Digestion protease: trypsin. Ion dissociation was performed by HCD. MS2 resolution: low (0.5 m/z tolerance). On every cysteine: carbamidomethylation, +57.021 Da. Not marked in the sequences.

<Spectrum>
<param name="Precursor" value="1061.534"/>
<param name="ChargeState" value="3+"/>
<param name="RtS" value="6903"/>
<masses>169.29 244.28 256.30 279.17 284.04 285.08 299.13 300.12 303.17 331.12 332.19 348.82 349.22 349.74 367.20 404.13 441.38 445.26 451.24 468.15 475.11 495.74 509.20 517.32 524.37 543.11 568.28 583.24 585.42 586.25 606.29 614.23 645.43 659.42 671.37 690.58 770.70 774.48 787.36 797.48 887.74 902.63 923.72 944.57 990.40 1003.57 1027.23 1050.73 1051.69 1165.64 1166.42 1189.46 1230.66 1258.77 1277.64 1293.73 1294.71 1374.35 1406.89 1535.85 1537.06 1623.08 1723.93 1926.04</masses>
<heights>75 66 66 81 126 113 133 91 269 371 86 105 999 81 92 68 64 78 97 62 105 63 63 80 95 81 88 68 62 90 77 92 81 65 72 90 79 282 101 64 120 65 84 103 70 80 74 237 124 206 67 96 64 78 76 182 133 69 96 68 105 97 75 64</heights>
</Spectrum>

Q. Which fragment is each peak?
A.
ion	m/z
y3 +GAR	303.17
y4 +T	404.13
y5 +L	517.32
y6 +Q	645.43
y7 +E	774.48
y8 +L	887.74
y9 +Y	1050.73
y10 +D	1165.64
y10^2+	583.24
y11 +Q	1293.73
y12 +I	1406.89
y13 +E	1535.85
y14 +S	1623.08
y15 +T	1723.93
b3 +QGL	299.13
b7	787.36
b8 +D	902.63
b12	1258.77
b2-NH3	169.29
b5-NH3	524.37
b6-NH3	671.37
a12	1230.66
y9 M+1	1051.69
y11 M+1	1294.71

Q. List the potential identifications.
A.
- QGLLEFVDITAASNTSEIQDYLEQLTGAR 0.99

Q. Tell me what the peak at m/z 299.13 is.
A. m/z 299.13 corresponds to b3, i.e. the first 3 residues (QGL), charge 1+.

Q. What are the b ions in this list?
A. b3, b7, b8 and b12.